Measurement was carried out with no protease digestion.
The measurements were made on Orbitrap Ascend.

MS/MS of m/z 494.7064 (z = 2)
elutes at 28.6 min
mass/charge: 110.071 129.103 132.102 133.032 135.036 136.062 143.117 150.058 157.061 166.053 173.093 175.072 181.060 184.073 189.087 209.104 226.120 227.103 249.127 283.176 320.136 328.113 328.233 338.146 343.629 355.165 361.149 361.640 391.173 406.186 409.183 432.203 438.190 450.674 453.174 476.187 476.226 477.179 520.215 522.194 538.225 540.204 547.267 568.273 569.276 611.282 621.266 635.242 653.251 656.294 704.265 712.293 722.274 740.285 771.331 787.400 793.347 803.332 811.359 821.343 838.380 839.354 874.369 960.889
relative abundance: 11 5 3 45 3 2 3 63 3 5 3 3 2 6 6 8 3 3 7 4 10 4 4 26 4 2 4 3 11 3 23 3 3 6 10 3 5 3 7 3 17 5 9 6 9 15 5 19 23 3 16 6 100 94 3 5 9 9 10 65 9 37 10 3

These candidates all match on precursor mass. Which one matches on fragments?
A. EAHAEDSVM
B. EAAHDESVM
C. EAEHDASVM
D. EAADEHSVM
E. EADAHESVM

EAHAEDSVM, labeled A. b and y ions that find a matching peak: 8 for A, 6 for B, 5 for C, 5 for D and 5 for E.

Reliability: 0.99
Peak assignments:
ion	m/z
immonium H	110.071
y1	150.058
a2	173.093
internal-AH	209.104
y2	249.127
b3-H2O	320.136
b3	338.146
b7-H2O^2	361.640
b4-H2O	391.173
b4	409.183
internal-HAED	453.174
b5-H2O	520.215
b5	538.225
b6-H2O	635.242
b6	653.251
a7	712.293
b7-H2O	722.274
b7	740.285
a8	811.359
b8-H2O	821.343
b8	839.354